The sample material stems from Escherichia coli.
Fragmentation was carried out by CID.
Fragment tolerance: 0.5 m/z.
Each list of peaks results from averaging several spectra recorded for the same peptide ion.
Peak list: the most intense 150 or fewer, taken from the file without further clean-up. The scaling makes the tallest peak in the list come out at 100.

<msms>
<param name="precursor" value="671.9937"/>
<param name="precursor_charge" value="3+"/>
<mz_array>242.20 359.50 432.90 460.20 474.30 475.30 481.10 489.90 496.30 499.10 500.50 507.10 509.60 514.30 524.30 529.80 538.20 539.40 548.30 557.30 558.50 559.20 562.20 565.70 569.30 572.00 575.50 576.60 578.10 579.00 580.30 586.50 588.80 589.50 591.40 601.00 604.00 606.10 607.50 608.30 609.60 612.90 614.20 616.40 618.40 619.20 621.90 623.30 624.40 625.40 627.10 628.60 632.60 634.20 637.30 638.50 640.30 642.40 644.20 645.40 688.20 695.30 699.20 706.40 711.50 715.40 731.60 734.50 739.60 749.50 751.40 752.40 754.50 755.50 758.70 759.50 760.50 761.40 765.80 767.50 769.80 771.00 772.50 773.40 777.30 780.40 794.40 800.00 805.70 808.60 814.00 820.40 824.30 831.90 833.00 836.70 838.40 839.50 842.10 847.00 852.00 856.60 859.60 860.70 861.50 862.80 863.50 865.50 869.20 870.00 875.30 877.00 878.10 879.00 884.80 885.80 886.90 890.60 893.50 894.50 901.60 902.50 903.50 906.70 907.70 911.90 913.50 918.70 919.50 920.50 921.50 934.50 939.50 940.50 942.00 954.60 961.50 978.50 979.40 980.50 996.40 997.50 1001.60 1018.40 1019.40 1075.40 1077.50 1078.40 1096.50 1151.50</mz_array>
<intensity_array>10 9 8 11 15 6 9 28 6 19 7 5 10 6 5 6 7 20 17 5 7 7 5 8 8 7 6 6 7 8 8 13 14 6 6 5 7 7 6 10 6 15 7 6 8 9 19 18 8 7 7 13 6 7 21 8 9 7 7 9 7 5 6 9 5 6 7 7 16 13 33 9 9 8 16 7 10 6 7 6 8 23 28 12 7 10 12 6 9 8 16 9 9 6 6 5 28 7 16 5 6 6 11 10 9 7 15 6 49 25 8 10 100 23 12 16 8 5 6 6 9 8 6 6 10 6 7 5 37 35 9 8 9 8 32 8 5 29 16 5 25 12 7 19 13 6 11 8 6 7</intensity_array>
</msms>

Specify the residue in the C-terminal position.
The residue is arginine (R).

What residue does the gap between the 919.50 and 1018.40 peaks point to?
Spacing 98.90 -> valine (V), residue mass 99.07.

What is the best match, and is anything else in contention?
LQQESWFVGTSNYDLAR, probability 99%

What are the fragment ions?
y15-H2O++ (878.10), b7 (919.50), y6 (751.40), y16-H2O++ (942.00), y7 (838.40), y9 (996.40), b13++ (771.00), y5 (637.30), b8 (1018.40), y11++ (621.90), b4 or y9++ (499.10), y10++ (548.30), y4 (474.30), b10++ (588.80), b8 isotope (1019.40), b15++ (884.80), y9 isotope (997.50), b2 (242.20), y8 (939.50), y6 isotope (752.40), y7-H2O (820.40), y7 isotope (839.50), y4 isotope (475.30)

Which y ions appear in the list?
y4, y5, y6, y7, y8, y9, y10 and y11.

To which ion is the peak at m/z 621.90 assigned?
The peak at m/z 621.90 is assigned to y11++, which represents the last 11 residues (FVGTSNYDLAR), charge 2+.

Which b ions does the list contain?
b2, b7, b8, b10, b13 and b15.